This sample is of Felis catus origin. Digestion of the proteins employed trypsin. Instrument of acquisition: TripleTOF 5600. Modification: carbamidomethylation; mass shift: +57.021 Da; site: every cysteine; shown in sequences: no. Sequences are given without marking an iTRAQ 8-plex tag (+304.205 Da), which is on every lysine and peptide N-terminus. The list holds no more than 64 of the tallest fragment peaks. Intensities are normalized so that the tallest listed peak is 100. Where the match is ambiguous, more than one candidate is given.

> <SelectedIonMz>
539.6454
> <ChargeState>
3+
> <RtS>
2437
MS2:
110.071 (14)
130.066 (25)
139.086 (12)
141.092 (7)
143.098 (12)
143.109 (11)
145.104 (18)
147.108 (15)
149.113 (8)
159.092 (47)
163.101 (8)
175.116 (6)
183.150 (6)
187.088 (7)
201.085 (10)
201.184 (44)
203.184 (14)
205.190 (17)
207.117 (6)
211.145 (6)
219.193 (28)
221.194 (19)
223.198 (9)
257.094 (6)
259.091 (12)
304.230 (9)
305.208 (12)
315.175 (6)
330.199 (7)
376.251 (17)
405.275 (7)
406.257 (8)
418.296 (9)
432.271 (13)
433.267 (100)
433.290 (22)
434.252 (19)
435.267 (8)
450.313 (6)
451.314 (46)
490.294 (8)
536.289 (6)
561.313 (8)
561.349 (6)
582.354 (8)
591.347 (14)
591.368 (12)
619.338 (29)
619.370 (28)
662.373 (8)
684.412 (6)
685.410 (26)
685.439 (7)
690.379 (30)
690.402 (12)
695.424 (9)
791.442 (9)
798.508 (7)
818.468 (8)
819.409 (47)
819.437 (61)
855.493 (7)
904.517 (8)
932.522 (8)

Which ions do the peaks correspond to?
451.314 [y(1)]; 685.410 [y(3)]; 798.508 [y(4)]; 433.267 [b(1)]; 619.338 [b(2)]; 690.379 [b(3)]; 819.437 [b(4)]; 932.522 [b(5)]; 405.275 [a(1)]; 591.347 [a(2)]; 662.373 [a(3)]; 159.092 [immonium W]; 305.208 [whole tag]

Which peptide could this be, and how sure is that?
QWAEIFSK - 99%